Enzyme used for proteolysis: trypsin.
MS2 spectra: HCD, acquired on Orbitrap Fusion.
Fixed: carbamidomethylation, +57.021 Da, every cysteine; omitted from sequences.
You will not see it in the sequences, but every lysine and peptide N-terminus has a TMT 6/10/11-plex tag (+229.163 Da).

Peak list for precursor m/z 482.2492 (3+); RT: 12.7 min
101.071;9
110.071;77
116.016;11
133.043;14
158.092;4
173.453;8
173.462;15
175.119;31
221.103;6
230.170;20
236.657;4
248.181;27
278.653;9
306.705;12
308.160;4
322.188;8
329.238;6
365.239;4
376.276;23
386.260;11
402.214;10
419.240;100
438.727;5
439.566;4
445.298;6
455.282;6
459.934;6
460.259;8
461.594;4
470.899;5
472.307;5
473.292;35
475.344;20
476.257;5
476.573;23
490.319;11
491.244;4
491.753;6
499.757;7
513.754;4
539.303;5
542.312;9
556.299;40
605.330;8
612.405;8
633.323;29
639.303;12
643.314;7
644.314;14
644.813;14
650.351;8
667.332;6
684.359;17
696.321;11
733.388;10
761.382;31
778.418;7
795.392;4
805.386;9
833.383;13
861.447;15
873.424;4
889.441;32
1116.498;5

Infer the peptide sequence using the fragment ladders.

The precursor appears at m/z 482.2492 with charge 3+; its neutral mass is 1443.726 Da.

The y ladder begins at 19.018 (water plus a proton) and is read from the C-terminus:
y1 175.119: +156.101 = R
y2 322.188: +147.069 = F
y3 419.240: +97.052 = P
y4 556.299: +137.059 = H
y5 684.359: +128.060 = Q
y ion 1116.498: +432.139 = an unassigned stretch
What is left from the last y ion to MH+: 328.24 = V with the terminal +229.16

b series | from N-terminus | start H+ (1.007):
b1 329.238: +328.231 = V with the terminal +229.16
b2 386.260: +57.022 = G
b3 473.292: +87.032 = S
b4 633.323: +160.031 = C(+57.02)
b5 761.382: +128.059 = Q
b6 889.441: +128.059 = Q

Peptide: VGSCQQHPFR | calculated mass: 1443.724 Da.

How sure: confident
Peak assignments:
175.119	y_1
322.188	y_2
419.240	y_3
556.299	y_4
278.653	y_4²⁺
684.359	y_5
1116.498	y_9
329.238	b_1
386.260	b_2
473.292	b_3
633.323	b_4
761.382	b_5
889.441	b_6
513.754	b_7²⁺
158.092	y_1-NH3
402.214	y_3-NH3
667.332	y_5-NH3
795.392	y_6-NH3
455.282	b_3-H2O
445.298	a_3
605.330	a_4
733.388	a_5
861.447	a_6
476.573	parent-NH3³⁺
101.071	imm(Q)
110.071	imm(H)
133.043	imm(C(cam))
230.170	whole tag